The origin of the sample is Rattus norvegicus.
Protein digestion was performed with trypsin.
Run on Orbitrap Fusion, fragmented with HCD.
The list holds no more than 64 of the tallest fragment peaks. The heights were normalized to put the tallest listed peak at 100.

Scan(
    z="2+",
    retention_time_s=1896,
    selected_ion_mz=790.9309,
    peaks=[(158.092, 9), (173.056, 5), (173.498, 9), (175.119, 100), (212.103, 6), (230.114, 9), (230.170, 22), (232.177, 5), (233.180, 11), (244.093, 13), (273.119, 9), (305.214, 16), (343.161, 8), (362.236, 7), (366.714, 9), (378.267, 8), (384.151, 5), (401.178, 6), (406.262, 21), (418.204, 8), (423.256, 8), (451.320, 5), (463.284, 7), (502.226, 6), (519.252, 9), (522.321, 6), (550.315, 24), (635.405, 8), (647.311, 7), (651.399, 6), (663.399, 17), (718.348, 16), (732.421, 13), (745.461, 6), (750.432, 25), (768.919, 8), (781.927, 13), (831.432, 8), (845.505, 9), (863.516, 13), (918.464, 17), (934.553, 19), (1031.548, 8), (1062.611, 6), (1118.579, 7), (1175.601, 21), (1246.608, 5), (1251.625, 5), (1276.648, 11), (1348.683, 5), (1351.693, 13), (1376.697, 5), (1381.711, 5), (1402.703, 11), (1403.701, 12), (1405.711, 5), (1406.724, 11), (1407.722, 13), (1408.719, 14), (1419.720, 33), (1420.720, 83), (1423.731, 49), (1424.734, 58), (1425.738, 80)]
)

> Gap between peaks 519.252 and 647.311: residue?
The residue matching the gap of 128.059 is glutamine (Q), residue mass 128.059.

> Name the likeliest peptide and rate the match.
[+304.2071]-TGSISLAQTQDR (almost certain, 99%)

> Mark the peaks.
{"y1": 175.119, "y3": 418.204, "y4": 519.252, "y5": 647.311, "y6": 718.348, "y7": 831.432, "y8": 918.464, "y9": 1031.548, "y10": 1118.579, "y11": 1175.601, "b1": 406.262, "b2": 463.284, "b3": 550.315, "b4": 663.399, "b5": 750.432, "b6": 863.516, "b7": 934.553, "b8": 1062.611, "y1-NH3": 158.092, "y2-NH3": 273.119, "y3-NH3": 401.178, "y4-NH3": 502.226, "b5-H2O": 732.421, "b6-H2O": 845.505, "a1": 378.267, "a3": 522.321, "a4": 635.405, "precursor-H2O^2+": 781.927, "QT-H2O internal": 212.103, "QT internal": 230.114, "QD internal": 244.093, "tag ion": 305.214}